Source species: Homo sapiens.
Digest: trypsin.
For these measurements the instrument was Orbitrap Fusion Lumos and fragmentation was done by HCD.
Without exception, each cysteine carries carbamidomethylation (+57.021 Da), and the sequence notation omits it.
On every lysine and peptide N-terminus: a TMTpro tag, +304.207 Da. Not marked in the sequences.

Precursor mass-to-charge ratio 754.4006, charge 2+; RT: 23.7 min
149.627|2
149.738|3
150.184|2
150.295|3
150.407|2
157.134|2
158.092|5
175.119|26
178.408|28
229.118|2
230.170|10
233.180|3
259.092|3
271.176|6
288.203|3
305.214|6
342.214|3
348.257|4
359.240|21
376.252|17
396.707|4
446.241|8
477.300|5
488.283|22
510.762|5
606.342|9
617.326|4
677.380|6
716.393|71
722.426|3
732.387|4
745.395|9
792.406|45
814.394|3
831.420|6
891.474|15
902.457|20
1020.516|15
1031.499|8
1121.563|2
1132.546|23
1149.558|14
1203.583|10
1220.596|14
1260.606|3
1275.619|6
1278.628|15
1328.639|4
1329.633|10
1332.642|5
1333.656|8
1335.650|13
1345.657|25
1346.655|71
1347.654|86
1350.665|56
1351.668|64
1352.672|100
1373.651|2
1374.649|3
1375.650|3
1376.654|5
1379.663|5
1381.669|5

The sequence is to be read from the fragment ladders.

The precursor ion (m/z 754.4006, charge 2+) has a neutral mass of 1506.787 Da.

y fragments, read from the C-terminus, starting with one water and one proton (19.018):
y1 175.119: +156.101 = R
y2 288.203: +113.084 = L/I
y3 359.240: +71.037 = A
y4 488.283: +129.043 = E
y5 617.326: +129.043 = E
y6 716.393: +99.067 = V
y7 831.420: +115.027 = D
y8 902.457: +71.037 = A
y9 1031.499: +129.042 = E
y10 1132.546: +101.047 = T
From the last y ion to the whole peptide (MH+): 375.25 = A with the terminal +304.21

b ions read from the N-terminal end; the starting point is a proton (1.007):
b1 376.252: +375.245 = A with the terminal +304.21
b2 477.300: +101.048 = T
b3 606.342: +129.042 = E
b4 677.380: +71.038 = A
b5 792.406: +115.026 = D
b6 891.474: +99.068 = V
b7 1020.516: +129.042 = E
b8 1149.558: +129.042 = E
b9 1220.596: +71.038 = A
What remains between the final b ion and the whole peptide (MH+, less water)? 269.19 = a gap that may be L/I + R (this step gives no order)

The peptide in the match is ATEADVEEALR, at 1506.785 Da by calculation. The mass differences alone cannot distinguish L from I.

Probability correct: 99%
Ions assigned: 158.092 is y1-17 | 175.119 is y1 | 271.176 is y2-17 | 288.203 is y2 | 305.214 is whole tag | 342.214 is y3-17 | 348.257 is a1 | 359.240 is y3 | 376.252 is b1 | 477.300 is b2 | 488.283 is y4 | 606.342 is b3 | 617.326 is y5 | 677.380 is b4 | 716.393 is y6 | 745.395 is precursor-18(2+) | 792.406 is b5 | 814.394 is y7-17 | 831.420 is y7 | 891.474 is b6 | 902.457 is y8 | 1020.516 is b7 | 1031.499 is y9 | 1121.563 is a8 | 1132.546 is y10 | 1149.558 is b8 | 1220.596 is b9